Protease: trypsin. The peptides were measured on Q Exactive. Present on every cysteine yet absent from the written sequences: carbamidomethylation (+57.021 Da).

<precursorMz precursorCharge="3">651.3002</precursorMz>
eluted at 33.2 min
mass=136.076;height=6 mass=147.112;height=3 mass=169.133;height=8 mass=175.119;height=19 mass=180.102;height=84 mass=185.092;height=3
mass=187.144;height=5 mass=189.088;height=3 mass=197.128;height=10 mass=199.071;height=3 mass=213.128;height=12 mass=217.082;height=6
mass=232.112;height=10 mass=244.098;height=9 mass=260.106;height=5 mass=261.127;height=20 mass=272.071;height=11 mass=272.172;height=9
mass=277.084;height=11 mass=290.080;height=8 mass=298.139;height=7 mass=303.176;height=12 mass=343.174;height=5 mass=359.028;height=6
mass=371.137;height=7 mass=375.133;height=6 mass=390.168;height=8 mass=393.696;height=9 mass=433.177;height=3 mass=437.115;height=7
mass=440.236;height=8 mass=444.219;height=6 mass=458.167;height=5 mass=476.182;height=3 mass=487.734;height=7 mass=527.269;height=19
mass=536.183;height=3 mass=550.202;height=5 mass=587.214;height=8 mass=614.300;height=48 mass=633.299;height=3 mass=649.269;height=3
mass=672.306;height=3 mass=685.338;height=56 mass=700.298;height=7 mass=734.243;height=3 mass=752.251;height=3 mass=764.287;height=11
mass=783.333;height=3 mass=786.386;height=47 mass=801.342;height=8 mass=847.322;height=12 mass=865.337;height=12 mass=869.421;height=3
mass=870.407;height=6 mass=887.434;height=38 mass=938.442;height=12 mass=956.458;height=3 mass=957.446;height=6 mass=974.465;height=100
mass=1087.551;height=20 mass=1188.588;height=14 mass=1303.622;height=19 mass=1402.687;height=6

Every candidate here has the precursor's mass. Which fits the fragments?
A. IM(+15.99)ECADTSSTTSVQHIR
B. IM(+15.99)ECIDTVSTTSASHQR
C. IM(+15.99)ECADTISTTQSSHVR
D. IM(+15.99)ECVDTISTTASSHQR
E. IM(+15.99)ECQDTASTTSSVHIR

D fits best. b and y ion matches: 5 for A, 16 for B, 5 for C, 23 for D and 5 for E.

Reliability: very strong
Ion assignments:
y(1): 175.12
ST internal: 189.09
b(2)-CH4SO: 197.13
DT-H2O internal: 199.07
DT internal: 217.08
CV-CO internal: 232.11
CV internal: 260.11
b(2): 261.13
EC-H2O internal: 272.07
M(+15.99)E internal: 277.08
EC internal: 290.08
y(2): 303.18
y(6)++: 343.17
CVD internal: 375.13
b(3): 390.17
y(7)++: 393.70
M(+15.99)EC internal: 437.12
y(3): 440.24
y(8)++: 444.22
CVDT internal: 476.18
y(9)++: 487.73
y(4): 527.27
M(+15.99)ECV internal: 536.18
b(4): 550.20
y(5): 614.30
b(5): 649.27
y(6): 685.34
b(6)-CH4SO: 700.30
b(6): 764.29
y(7): 786.39
b(7)-CH4SO: 801.34
b(7)-H2O: 847.32
b(7): 865.34
y(8)-H2O: 869.42
y(8)-NH3: 870.41
y(8): 887.43
y(9)-H2O: 956.46
y(9)-NH3: 957.45
y(9): 974.47
y(10): 1087.55
y(11): 1188.59
y(12): 1303.62
y(13): 1402.69